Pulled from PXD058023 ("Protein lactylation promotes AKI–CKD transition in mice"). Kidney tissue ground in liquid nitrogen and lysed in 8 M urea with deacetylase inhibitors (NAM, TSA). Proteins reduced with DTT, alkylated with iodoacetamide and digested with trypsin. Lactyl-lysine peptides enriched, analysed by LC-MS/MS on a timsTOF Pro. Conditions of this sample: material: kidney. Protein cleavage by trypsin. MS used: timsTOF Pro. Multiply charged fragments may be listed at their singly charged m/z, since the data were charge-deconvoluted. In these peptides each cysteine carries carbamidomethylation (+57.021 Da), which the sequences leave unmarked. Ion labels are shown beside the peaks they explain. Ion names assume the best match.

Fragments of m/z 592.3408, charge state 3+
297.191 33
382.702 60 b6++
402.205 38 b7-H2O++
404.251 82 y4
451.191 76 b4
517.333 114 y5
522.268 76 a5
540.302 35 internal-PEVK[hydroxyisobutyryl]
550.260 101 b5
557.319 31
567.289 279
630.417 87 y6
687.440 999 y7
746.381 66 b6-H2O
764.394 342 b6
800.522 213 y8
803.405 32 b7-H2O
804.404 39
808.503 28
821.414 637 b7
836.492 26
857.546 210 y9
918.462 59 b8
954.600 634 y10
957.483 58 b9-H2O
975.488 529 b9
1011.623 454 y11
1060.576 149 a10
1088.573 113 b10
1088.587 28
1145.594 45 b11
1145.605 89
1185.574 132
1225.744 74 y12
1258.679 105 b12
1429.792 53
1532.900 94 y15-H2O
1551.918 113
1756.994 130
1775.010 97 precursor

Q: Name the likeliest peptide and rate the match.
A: SHPEVK[hydroxyisobutyryl]GPGIGLLGISK
Certainty: 0.90

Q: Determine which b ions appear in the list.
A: b4, b5, b6, b7, b8, b9, b10, b11 and b12.

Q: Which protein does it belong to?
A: Acyl-coenzyme A thioesterase 1 (Acot1, O55137), residues 217 to 233; number of other genes with the same peptide: 1.